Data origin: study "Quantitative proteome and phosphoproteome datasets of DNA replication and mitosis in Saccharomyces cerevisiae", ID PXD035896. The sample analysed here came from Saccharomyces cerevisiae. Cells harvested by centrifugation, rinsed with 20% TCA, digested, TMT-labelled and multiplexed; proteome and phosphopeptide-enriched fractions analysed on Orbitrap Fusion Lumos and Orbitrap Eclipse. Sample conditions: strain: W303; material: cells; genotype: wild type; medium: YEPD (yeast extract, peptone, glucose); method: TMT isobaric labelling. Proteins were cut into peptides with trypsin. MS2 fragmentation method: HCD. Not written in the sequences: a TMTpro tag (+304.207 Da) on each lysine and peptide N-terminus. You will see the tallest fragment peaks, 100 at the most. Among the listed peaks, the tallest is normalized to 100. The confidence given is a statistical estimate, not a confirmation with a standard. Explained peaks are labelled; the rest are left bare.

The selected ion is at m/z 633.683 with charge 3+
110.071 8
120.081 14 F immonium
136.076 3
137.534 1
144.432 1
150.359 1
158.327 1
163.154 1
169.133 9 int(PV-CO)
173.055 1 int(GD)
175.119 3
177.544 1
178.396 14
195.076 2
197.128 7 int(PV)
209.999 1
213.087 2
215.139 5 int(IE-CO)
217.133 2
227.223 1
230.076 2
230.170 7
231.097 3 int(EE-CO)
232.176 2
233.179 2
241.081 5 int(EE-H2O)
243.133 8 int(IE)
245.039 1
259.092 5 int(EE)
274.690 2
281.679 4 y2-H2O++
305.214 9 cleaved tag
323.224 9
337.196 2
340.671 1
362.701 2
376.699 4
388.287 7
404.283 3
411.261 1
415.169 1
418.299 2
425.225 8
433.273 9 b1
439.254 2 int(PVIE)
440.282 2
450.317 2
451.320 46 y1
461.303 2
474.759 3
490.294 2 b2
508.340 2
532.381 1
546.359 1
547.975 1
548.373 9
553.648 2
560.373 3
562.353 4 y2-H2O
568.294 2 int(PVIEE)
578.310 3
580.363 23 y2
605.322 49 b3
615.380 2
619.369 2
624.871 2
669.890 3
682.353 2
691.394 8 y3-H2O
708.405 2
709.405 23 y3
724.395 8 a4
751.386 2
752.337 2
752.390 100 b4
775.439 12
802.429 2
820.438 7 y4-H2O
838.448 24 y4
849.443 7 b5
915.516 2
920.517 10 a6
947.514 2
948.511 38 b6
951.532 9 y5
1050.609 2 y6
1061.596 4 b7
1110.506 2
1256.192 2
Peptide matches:
1) QGDFPVIEEEK: 0.99
Chemical formula: C73[13C]14H137N15[15N]4O27 | Monoisotopic mass: 1898.0282 Da | Share of listed intensity explained: 73% | Backbone bonds with an ion: 10 of 10 | Source protein: Peptide transporter PTR2 (PTR2, P32901) | Position in protein: 17-27 | Order taken from the database: none